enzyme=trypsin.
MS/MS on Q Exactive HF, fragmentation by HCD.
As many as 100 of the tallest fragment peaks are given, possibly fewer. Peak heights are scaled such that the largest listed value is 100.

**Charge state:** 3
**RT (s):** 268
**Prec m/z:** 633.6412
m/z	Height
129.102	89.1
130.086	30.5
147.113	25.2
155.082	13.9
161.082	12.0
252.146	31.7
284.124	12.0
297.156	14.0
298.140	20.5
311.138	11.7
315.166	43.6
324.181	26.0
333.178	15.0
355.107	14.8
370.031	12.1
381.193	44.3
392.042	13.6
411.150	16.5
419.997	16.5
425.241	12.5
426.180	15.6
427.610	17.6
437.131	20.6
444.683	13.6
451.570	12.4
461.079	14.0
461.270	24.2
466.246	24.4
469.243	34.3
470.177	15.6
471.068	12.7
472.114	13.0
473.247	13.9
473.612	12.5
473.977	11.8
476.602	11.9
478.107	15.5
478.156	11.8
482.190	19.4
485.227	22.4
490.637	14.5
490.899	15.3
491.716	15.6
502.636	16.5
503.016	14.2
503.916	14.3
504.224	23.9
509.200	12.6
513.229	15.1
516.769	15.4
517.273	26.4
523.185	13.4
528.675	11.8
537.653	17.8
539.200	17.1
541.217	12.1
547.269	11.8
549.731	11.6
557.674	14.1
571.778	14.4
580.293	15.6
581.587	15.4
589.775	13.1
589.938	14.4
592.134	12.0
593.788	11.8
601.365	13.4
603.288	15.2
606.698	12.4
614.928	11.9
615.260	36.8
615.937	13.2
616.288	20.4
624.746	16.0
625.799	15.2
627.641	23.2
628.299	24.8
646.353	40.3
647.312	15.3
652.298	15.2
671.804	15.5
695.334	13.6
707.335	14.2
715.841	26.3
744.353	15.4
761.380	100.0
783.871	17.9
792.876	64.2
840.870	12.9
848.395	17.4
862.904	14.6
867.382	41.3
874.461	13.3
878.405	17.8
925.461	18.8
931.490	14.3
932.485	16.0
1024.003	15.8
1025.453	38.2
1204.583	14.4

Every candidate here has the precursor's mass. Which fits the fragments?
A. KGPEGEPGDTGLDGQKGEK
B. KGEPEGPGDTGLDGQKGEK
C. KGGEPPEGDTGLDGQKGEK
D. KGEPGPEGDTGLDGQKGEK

Option D, KGEPGPEGDTGLDGQKGEK. Match counts for b and y ions: 19 for A, 19 for B, 18 for C and 21 for D.

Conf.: firm, 99%
Assigned peaks: 147.113 is y1, 333.178 is y3, 461.270 is y4, 646.353 is y6, 761.380 is y7, 381.193 is y7^2, 874.461 is y8, 931.490 is y9, 466.246 is y9^2, 516.769 is y10^2, 1204.583 is y12, 715.841 is y14^2, 744.353 is y15^2, 792.876 is y16^2, 315.166 is b3, 469.243 is b5, 695.334 is b7, 867.382 is b9, 1025.453 is b11, 513.229 is b11^2, 783.871 is b16^2, 129.102 is y1-H2O, 130.086 is y1-NH3, 593.788 is y12-H2O^2, 707.335 is y14-NH3^2, 848.395 is y17-H2O^2, 297.156 is b3-H2O, 298.140 is b3-NH3, 504.224 is b11-H2O^2, 627.641 is prec-H2O^3, 155.082 is internal PG, 284.124 is internal GEP, 932.485 is y9 isotope